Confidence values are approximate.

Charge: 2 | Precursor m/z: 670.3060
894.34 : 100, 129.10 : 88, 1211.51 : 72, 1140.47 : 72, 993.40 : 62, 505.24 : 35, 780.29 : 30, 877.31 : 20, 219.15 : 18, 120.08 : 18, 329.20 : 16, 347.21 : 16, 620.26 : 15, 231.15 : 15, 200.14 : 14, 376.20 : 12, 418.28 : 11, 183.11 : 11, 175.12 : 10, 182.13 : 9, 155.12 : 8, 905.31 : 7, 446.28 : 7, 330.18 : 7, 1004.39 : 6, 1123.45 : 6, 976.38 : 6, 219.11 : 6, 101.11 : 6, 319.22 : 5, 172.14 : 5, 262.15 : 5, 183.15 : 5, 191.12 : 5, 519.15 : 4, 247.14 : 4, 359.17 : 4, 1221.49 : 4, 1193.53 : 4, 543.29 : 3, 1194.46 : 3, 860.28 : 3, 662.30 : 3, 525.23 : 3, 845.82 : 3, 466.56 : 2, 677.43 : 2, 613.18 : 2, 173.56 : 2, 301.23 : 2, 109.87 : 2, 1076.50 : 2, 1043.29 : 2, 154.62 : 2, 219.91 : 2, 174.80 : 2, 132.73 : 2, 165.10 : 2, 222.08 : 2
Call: KAFVNC[+57.0215]DENSR
Est. probability: 99%
Elemental formula: C54H86N18O20S
Mass error: -0.9 ppm
Intensity explained: 77%
Backbone bonds with an ion: 10 of 10
Source protein: Polymeric immunoglobulin receptor (PIGR, P01833)
Taxon: Homo sapiens
Neutral mass: 1338.597 Da
Order not shown by the fragments: none
Ion assignments: 175.12 = y1 +R, 262.15 = y2 +S, 376.20 = y3 +N, 505.24 = y4 +E, 620.26 = y5 +D, 780.29 = y6 +C[+57.0215], 894.34 = y7 +N, 993.40 = y8 +V, 1140.47 = y9 +F, 1211.51 = y10 +A, 200.14 = b2 +KA, 347.21 = b3 +F, 446.28 = b4 +V, 359.17 = y3-NH3, 877.31 = y7-NH3, 976.38 = y8-NH3, 1123.45 = y9-NH3, 182.13 = b2-H2O, 183.11 = b2-NH3, 329.20 = b3-H2O, 330.18 = b3-NH3, 543.29 = b5-NH3, 101.11 = a1, 172.14 = a2, 319.22 = a3, 418.28 = a4, 191.12 = int(AF-CO), 219.11 = int(AF), 219.15 = int(FV-CO), 247.14 = int(FV), 519.15 = int(NC[+57.0215]DE), 120.08 = imm. F

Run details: The material is from Homo sapiens. Fragmentation technique: HCD.